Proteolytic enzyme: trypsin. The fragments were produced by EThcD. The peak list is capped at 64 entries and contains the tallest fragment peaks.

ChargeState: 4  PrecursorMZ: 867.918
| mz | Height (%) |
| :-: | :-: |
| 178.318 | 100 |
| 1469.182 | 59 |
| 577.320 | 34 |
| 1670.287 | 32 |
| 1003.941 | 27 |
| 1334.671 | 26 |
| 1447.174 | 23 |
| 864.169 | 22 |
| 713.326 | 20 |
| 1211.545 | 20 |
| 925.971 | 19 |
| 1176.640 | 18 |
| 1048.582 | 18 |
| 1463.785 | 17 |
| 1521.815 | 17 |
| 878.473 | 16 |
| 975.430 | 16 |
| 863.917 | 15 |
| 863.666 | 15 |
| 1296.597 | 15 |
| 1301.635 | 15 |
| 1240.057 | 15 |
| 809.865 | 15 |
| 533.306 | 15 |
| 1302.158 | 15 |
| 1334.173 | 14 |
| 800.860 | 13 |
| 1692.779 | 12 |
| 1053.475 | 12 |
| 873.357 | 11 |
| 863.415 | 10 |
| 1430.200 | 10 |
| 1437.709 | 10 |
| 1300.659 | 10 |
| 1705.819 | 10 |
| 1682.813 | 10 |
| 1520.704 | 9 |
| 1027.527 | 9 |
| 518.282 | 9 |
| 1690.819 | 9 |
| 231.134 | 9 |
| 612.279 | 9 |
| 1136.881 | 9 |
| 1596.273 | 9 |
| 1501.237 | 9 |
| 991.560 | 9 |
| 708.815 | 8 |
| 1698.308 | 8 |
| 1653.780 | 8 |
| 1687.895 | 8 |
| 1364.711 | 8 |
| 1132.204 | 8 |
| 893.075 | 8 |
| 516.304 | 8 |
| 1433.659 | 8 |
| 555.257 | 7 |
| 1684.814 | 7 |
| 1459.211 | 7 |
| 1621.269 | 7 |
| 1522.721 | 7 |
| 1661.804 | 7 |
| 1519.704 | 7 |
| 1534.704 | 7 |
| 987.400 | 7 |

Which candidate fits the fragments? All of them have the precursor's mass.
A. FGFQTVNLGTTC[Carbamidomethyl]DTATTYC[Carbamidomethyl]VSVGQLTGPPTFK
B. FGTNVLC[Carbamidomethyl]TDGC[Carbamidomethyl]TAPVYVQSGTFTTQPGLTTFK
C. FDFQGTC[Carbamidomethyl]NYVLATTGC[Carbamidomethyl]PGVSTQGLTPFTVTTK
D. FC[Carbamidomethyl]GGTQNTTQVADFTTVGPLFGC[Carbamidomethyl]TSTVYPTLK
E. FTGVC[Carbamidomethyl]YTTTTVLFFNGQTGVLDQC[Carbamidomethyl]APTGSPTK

FDFQGTC[Carbamidomethyl]NYVLATTGC[Carbamidomethyl]PGVSTQGLTPFTVTTK, candidate C. b, y, c and z ions that find a matching peak: 0 for A, 0 for B, 17 for C, 2 for D and 0 for E.

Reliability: 99%
Peak labels:
231.134	y2-NH3
533.306	z5
555.257	c4
612.279	c5
713.326	c6
863.415	parent-H2O++++
863.666	parent-NH3++++
863.917	parent-NH3++++ iso1
864.169	parent-NH3++++ iso2
873.357	c7
878.473	z8
925.971	y18++
987.400	c8
991.560	z9
1048.582	z10
1176.640	z11
1364.711	z13
1433.659	c12
1437.709	y27++
1463.785	z14
1521.815	z15+H
1534.704	c13
1692.779	c15